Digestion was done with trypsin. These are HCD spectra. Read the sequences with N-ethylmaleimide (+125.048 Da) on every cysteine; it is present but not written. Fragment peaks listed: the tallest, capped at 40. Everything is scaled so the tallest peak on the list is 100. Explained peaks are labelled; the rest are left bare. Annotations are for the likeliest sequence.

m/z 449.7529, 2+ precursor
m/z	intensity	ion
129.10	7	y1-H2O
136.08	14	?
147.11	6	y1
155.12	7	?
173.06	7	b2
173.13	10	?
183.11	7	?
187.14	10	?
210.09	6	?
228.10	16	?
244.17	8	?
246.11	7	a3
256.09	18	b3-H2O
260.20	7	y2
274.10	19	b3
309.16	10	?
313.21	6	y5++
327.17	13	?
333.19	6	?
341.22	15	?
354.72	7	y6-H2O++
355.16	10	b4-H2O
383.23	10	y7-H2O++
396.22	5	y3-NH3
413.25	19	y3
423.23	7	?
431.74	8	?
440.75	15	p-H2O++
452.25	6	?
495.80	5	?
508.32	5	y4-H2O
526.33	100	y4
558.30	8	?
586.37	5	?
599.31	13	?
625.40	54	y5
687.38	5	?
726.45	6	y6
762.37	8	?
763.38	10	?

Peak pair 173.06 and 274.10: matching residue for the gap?
Taking the difference yields 101.04, in agreement with threonine (T), residue mass 101.05.

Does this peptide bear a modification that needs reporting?
Yes; oxidation on H6.

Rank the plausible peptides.
DGTVLH(ox)LK
Assignment confidence: 90%

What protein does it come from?
Polyketide cyclase/dehydrase family protein (Rt10032_c13g5100, A0A511KL33, Rhodotorula toruloides), residues 62 to 69; it is shared, with other genes numbering 1.

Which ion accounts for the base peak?
At m/z 526.33: y4, corresponding to the last 4 residues (LHLK), charge 1+.